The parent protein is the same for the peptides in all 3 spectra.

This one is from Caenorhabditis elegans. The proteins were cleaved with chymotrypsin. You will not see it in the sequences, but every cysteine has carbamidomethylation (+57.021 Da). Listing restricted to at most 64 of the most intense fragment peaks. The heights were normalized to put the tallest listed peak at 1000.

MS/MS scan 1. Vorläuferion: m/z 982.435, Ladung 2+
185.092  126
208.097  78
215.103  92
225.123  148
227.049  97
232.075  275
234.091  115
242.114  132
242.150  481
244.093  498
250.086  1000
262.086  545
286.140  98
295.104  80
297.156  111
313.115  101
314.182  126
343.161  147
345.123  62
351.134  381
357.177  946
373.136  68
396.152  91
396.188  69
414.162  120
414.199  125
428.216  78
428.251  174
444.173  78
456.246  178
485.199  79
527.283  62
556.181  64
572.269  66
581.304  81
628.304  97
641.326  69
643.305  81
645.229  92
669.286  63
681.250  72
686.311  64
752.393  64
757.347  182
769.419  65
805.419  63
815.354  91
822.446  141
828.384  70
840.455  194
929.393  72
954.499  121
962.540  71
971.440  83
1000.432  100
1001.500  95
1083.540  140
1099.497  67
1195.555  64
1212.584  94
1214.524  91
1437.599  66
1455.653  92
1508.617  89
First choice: IQDVANKANEEAGDGTTCA
Match probability: 0.99
Also possible: none close
Annotation:
215.103,internal-DV
225.123,b2-NH3
232.075,y2-H2O
234.091,internal-TC-CO
242.150,b2
244.093,internal-QD
250.086,y2
262.086,internal-TC
286.140,internal-DVA
314.182,internal-ANK
343.161,internal-QDV
351.134,y3
357.177,b3
373.136,internal-NEE
414.199,internal-QDVA
428.251,a4
444.173,internal-ANEE
456.246,b4
527.283,b5
641.326,b6
681.250,y7
752.393,b7-NH3
769.419,b7
822.446,b8-H2O
840.455,b8
929.393,b18-NH3^2
954.499,b9
1083.540,b10
1195.555,b11-NH3
1212.584,b11
1437.599,y14
1508.617,y15

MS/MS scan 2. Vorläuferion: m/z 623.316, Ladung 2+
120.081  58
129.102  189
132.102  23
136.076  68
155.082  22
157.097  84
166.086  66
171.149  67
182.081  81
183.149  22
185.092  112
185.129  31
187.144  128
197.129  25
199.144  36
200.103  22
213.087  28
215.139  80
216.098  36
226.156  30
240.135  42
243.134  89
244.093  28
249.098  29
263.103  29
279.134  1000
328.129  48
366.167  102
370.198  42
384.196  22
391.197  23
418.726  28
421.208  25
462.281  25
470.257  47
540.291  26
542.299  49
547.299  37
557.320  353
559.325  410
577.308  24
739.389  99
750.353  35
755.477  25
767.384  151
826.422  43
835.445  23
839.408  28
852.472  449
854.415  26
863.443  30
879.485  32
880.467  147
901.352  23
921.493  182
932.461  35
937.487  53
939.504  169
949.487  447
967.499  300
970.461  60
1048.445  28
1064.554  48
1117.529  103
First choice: KFDRGYISPY
Match probability: 0.99
Also possible: none close
Annotation:
120.081,imm. F
136.076,imm. Y
157.097,internal-SP-CO
182.081,y1
185.092,internal-SP
263.103,internal-FD
279.134,y2
366.167,y3
384.196,b6^2
391.197,b3
421.208,internal-GYIS
547.299,b4
739.389,a6
750.353,b6-NH3
767.384,b6
852.472,a7
863.443,b7-NH3
880.467,b7
939.504,a8
949.487,b8-H2O
967.499,b8
970.461,y8
1064.554,b9
1117.529,y9

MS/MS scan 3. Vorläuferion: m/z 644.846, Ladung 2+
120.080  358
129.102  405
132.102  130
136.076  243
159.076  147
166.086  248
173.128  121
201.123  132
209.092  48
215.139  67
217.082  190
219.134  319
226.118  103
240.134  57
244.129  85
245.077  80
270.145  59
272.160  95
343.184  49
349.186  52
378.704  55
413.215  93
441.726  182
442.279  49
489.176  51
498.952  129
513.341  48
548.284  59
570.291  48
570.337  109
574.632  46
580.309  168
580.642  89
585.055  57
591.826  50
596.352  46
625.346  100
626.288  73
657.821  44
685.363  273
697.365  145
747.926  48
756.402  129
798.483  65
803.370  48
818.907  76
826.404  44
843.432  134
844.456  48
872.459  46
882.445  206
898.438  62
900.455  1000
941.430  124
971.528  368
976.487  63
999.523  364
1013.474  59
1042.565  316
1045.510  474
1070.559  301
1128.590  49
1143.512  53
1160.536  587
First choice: RTALQDASGVASL
Match probability: 0.99
Also possible: none close
Annotation:
132.102,y1
201.123,y2-H2O
219.134,y2
226.118,internal-SGV-H2O
244.129,internal-SGV
272.160,y3-H2O
343.184,b6^2
378.704,b7^2
413.215,b8-H2O^2
441.726,b9-H2O^2
442.279,b4
570.291,b12-H2O^2
570.337,b5
685.363,b6
756.402,b7
826.404,b8-NH3
843.432,b8
872.459,a9
882.445,b9-H2O
900.455,b9
971.528,a10
999.523,b10
1042.565,a11
1070.559,b11

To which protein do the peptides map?
Chaperonin homolog Hsp-60, mitochondrial (hsp-60, P50140).

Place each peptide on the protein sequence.
IQDVANKANEEAGDGTTCA (89-107), KFDRGYISPY (209-218), RTALQDASGVASL (518-530).

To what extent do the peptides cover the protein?
Sequence coverage: 42/568 residues, 7%.